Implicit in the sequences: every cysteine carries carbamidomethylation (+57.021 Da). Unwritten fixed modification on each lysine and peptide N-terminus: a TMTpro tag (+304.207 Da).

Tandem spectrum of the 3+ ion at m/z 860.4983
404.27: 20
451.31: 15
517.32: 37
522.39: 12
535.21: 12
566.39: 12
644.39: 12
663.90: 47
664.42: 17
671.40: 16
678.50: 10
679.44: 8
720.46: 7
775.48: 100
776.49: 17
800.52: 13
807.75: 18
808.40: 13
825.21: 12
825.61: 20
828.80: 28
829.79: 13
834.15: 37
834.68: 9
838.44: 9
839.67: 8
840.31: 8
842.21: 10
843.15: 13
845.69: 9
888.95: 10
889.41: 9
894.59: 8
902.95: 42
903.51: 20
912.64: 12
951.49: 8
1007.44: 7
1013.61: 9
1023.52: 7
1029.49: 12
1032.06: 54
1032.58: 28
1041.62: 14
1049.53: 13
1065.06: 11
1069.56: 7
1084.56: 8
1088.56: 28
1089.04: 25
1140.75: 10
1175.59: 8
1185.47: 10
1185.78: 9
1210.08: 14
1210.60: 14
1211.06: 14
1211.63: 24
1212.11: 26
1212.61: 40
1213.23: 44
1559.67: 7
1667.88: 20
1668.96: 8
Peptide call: VLPGEGGVAGNALVEHPGVAK
P(correct): 99%
Error: +0.1 ppm; Bonds covered: 14 of 20; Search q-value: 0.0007; Protein's organism: Streptomyces formicae; Stretches of unproven order: P3-G4, G6-V8, G10-A12, G18-V19
Ions assigned: 451.31: y1, 522.39: y2, 678.50: y4, 775.48: y5, 912.64: y6, 1041.62: y7, 1140.75: y8, 1032.06: y19^2, 1088.56: y20^2, 404.27: b1, 517.32: b2, 671.40: b4, 800.52: b5, 1013.61: b8, 1084.56: b9, 663.90: b12^2, 1667.88: b15, 834.68: b15^2, 902.95: b16^2, 951.49: b17^2, 1029.49: b19^2, 1065.06: b20^2, 825.61: b15-18^2, 776.49: y5 isotope, 1668.96: b15 isotope

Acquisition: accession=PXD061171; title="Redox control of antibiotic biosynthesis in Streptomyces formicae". Taxonomy: Streptomyces formicae. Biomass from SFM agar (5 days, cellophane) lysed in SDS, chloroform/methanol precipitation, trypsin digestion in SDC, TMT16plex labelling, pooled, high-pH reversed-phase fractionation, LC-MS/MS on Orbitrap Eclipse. The proteins were cleaved with trypsin. Spectra were recorded on Orbitrap Eclipse using CID fragmentation. Fragment masses are of low resolution, good to about 0.5 m/z.